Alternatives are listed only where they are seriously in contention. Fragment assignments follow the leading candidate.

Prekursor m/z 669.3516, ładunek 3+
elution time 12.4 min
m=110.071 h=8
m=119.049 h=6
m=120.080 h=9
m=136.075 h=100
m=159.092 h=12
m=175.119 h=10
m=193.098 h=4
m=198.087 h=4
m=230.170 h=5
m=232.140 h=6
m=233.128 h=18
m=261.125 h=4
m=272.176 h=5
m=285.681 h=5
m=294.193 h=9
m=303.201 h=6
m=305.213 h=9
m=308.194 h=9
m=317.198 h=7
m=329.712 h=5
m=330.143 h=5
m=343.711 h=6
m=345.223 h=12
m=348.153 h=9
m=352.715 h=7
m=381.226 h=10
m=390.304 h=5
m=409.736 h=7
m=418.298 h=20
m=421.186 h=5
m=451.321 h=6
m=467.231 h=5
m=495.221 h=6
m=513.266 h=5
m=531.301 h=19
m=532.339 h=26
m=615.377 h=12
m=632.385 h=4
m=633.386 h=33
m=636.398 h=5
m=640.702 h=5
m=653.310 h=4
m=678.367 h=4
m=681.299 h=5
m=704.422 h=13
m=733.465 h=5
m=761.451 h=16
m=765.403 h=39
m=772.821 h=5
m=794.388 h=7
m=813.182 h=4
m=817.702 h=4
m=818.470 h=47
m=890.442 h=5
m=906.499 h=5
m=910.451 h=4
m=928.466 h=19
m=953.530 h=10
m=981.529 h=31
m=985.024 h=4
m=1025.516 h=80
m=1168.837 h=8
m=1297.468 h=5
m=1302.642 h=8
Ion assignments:
mz,ion
175.119,y1
232.140,y2
345.223,y3
531.301,y4
678.367,y5
765.403,y6
928.466,y7
1025.516,y8
513.266,y8++
1302.642,y11
418.298,b1
532.339,b2
633.386,b3
704.422,b4
761.451,b5
818.470,b6
981.529,b7
910.451,y7-H2O
615.377,b3-H2O
390.304,a1
953.530,a7
233.128,internal YP-CO
261.125,internal YP
330.143,internal PYS-H2O
348.153,internal PYS
421.186,internal SFW
495.221,internal PYSF
681.299,internal PYSFW
794.388,internal PYSFWI
120.080,immonium F
136.075,immonium Y
159.092,immonium W
305.213,intact tag
Possible peptides:
* [TMTpro]-LNTAGGYPYSFWIGR | 99%
Formula: C89[13C]7H137N21[15N]2O24
Calculated monoisotopic mass: 2005.0382 Da
From protein: Contactin-associated protein 1 (CNTNAP1, P78357)
Protein's organism: Homo sapiens
Termini: one end was not made by the enzyme
Residues the ladder does not order: none

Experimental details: Sample origin: Homo sapiens. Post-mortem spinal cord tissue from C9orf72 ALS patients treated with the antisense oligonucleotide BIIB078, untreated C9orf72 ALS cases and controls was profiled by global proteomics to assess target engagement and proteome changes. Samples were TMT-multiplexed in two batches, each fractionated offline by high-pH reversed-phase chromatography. Recorded for this sample: run type: fraction series; material: spinal cord tissue; extract: high-pH reversed-phase peptide fraction; fraction: 28. The proteins were cleaved with trypsin. Spectra were recorded on Orbitrap Astral using HCD fragmentation.